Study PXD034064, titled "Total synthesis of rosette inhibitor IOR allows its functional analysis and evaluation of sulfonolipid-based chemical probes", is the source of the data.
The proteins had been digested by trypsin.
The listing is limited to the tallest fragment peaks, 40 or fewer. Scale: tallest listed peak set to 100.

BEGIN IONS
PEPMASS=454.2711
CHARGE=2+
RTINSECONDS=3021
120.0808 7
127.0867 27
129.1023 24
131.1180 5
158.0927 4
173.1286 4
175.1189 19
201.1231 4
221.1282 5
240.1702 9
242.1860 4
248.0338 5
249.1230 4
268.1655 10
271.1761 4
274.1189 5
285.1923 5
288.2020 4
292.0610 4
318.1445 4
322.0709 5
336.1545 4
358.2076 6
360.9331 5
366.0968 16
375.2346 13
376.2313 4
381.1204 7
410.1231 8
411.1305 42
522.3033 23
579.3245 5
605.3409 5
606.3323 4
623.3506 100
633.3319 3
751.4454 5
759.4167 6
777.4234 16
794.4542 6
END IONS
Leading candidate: LK[Carbamyl]TFSIR [likely, 80%] / [Carbamyl]-LKTFSIR [long shot, 5%]
Localization is not certain.
From protein: Phosphoenolpyruvate carboxylase (ppc, A0A918Q298); Position in protein: 130-136; Protein's organism: Echinicola pacifica; Precursor neutral mass: 906.528 Da
What each peak is, taking the likeliest candidate: 623.3506 is y5, 522.3033 is y4, 175.1189 is y1, 777.4234 is y6-NH3, 375.2346 is y3, 268.1655 is b2-NH3, 120.0808 is imm. F, 794.4542 is y6, 358.2076 is y3-NH3, 605.3409 is y5-H2O, 221.1282 is int TF-CO, 285.1923 is b2, 158.0927 is y1-NH3, 201.1231 is int SI, 173.1286 is int SI-CO, 336.1545 is int TFS, 271.1761 is y2-NH3, 249.1230 is int TF, 288.2020 is y2, 318.1445 is int TFS-H2O